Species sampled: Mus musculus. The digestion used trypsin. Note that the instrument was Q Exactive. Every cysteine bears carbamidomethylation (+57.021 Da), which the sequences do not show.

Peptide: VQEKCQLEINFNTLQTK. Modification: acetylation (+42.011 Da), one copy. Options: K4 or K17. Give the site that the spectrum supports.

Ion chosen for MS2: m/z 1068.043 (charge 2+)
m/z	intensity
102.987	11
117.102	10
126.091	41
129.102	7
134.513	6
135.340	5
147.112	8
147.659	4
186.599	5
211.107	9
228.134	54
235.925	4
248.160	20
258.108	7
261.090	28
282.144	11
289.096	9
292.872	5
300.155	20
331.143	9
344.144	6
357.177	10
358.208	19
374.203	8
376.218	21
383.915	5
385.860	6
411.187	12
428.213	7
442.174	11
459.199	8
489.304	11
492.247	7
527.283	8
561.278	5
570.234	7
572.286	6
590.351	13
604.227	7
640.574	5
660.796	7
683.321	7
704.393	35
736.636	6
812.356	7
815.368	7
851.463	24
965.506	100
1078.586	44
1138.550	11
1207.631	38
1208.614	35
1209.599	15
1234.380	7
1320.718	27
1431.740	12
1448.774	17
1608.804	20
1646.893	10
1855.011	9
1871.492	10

Site assignment: K4 (VQEK(ac)CQLEINFNTLQTK). ion(s): y8 at 965.506, y9 at 1078.586 and y10 at 1207.631 | fits: K4 | does not fit: K17.

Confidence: 99%
Ions assigned: {"126.091": "Imm-K(ac)-NH3", "129.102": "y1-H2O", "147.112": "y1", "211.107": "b2-NH3", "228.134": "b2", "248.160": "y2", "258.108": "int. QE", "282.144": "int. EK(ac)-H2O", "289.096": "int. CQ", "300.155": "int. EK(ac)", "331.143": "int. K(ac)C", "357.177": "b3", "358.208": "y3-H2O", "376.218": "y3", "428.213": "int. QEK(ac)", "459.199": "int. K(ac)CQ", "489.304": "y4", "527.283": "b4", "572.286": "int. K(ac)CQL", "590.351": "y5", "704.393": "y6", "815.368": "b6", "851.463": "y7", "965.506": "y8", "1078.586": "y9", "1207.631": "y10", "1320.718": "y11", "1431.740": "y12-NH3", "1448.774": "y12", "1608.804": "y13"}